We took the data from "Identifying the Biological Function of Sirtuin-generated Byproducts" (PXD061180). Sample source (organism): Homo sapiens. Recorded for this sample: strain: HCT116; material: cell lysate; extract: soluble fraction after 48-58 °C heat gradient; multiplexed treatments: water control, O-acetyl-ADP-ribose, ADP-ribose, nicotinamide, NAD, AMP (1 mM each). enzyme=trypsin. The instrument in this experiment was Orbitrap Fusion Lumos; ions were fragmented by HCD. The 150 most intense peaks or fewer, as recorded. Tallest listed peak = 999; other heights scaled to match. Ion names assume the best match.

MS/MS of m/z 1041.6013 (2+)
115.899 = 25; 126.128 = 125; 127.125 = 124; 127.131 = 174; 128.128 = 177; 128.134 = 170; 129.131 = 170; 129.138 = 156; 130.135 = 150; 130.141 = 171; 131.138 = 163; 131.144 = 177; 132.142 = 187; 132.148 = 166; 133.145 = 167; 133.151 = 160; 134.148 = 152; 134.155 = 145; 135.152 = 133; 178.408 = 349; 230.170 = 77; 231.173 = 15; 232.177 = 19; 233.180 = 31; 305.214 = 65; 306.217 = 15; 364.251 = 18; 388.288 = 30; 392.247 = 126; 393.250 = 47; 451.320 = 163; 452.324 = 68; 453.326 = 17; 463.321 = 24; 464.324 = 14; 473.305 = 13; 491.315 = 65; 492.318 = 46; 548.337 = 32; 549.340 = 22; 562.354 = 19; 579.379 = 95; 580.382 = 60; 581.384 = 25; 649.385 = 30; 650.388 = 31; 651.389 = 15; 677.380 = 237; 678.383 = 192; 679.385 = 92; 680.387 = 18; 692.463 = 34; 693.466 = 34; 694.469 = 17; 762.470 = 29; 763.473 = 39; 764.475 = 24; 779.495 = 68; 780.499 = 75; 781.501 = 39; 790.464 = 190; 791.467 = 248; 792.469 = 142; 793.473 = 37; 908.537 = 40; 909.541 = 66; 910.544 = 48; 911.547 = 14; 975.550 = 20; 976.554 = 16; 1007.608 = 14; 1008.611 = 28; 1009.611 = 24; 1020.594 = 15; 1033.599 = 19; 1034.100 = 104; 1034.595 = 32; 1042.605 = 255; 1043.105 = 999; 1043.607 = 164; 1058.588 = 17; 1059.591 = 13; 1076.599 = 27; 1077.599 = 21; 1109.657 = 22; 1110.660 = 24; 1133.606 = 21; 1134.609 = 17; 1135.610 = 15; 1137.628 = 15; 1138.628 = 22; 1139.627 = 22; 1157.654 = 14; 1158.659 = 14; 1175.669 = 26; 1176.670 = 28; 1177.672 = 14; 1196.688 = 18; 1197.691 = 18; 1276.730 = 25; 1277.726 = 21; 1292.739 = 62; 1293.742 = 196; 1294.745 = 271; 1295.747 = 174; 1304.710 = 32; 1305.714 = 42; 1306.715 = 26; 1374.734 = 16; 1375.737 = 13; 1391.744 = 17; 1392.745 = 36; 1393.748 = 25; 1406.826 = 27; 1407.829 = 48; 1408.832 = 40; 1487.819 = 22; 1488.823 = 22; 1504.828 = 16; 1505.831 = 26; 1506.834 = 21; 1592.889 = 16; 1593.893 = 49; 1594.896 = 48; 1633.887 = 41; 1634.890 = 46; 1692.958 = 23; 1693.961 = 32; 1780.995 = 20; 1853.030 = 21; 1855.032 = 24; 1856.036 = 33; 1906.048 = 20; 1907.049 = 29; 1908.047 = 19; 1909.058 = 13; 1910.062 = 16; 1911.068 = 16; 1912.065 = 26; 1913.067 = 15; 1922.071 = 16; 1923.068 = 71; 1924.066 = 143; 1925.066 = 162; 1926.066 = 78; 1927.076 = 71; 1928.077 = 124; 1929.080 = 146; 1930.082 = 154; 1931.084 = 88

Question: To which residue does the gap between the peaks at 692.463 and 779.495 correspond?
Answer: The spacing of 87.032 matches serine (S), whose residue mass is 87.032.

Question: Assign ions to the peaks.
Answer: y1 +K(+304.21) at 451.320, y2 +Q at 579.379, y3 +L at 692.463, y4 +S at 779.495, y5 +E at 908.537, y6 +V at 1007.608, y9 +PST at 1292.739, b1 +(+304.21)-S at 392.247, b2 +V at 491.315, b3 +G at 548.337, b4 +E at 677.380, b5 +L at 790.464, y2-NH3 at 562.354, y4-NH3 at 762.470, b2-H2O at 473.305, a1 at 364.251, a2 at 463.321, a4 at 649.385, whole tag at 305.214, tag reporter at 126.128, tag reporter at 127.125, tag reporter at 127.131, tag reporter at 128.128, tag reporter at 128.134, tag reporter at 129.131, tag reporter at 129.138, tag reporter at 130.135, tag reporter at 130.141, tag reporter at 131.138, tag reporter at 131.144, tag reporter at 132.142, tag reporter at 132.148, tag reporter at 133.145, tag reporter at 133.151, tag reporter at 134.148, tag reporter at 134.155, tag reporter at 135.152, whole tag M+1 at 306.217, b1 M+1 at 393.250, y1 M+1 at 452.324, y1 M+2 at 453.326, a2 M+1 at 464.324, b3 M+1 at 549.340, y2 M+1 at 580.382, y2 M+2 at 581.384, b4 M+1 at 678.383, b4 M+2 at 679.385, b4 M+3 at 680.387

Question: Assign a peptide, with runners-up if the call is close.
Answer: (+304.21)-SVGELPSTVESLQK(+304.21)
Probability: 0.99

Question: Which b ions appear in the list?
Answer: b1, b2, b3, b4 and b5.

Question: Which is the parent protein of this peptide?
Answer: Cytoskeleton-associated protein 4 (CKAP4, Q07065), residues 492 to 505.